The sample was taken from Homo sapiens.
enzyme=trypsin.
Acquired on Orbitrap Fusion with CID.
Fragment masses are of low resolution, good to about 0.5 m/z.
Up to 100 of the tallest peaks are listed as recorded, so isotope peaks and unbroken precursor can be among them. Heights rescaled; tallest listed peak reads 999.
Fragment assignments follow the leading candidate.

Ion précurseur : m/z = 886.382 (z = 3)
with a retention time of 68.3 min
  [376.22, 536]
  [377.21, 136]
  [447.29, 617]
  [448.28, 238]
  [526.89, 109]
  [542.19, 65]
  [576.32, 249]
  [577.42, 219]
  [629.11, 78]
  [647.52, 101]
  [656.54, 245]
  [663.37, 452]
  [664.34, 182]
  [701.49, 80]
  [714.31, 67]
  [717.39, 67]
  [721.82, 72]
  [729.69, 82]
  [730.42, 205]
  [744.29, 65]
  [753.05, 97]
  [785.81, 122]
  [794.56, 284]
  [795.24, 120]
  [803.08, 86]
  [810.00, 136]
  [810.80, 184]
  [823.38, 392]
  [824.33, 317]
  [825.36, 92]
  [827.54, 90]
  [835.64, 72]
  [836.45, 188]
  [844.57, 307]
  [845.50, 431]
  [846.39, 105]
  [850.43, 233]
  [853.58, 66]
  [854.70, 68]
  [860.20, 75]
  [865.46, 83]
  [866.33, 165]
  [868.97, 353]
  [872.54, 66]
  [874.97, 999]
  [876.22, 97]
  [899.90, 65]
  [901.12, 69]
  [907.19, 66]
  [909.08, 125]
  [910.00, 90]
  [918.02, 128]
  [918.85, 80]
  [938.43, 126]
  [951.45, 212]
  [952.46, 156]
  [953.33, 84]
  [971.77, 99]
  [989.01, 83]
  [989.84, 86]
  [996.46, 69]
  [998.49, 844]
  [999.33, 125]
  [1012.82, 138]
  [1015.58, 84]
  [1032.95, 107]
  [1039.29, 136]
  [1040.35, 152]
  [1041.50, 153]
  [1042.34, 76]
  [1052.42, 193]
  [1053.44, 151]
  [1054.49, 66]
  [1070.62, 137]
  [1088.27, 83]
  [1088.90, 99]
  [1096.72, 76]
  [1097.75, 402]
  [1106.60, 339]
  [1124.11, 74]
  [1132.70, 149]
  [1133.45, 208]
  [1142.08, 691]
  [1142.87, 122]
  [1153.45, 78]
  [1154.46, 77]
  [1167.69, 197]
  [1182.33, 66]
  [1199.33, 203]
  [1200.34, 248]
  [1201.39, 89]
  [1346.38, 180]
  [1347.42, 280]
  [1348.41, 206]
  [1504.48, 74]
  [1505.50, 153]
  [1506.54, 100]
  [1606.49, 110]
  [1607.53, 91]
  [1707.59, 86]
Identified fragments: 447.29 (y2), 376.22 (y1), 663.37 (y4), 823.38 (y5), 576.32 (y3), 656.54 (y10++), 448.28 (y2 iso1), 951.45 (y6), 1199.33 (b10), 1052.42 (y7), 664.34 (y4 iso1), 1346.38 (b11), 952.46 (y6 iso1), 1041.50 (b18++), 1053.44 (y7 iso1), 377.21 (y1 iso1), 810.00 (y12++), 1039.29 (b9), 918.02 (b16++), 909.08 (b16-H2O++), 526.89 (y7++), 753.05 (b13++), 989.01 (b17-H2O++), 729.69 (y11++), 1153.45 (y8), 629.11 (b6), 1504.48 (b13), 1182.33 (b10-NH3), 542.19 (b5)
Interpretation: NPLGC(cam)SSC(cam)YC(cam)FGTTTQC(cam)SEAK(tmt) - 99%
PTMs: carbamidomethylation on C5, carbamidomethylation on C8, carbamidomethylation on C10, carbamidomethylation on C17 and a TMT 6/10/11-plex tag on K21; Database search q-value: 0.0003; Source protein: Laminin subunit alpha-2 (LAMA2, P24043); Residues: 1159-1179; Measured neutral mass: 2656.124 Da; Order not shown by the fragments: N1-C5, S7-Y9, G12-T13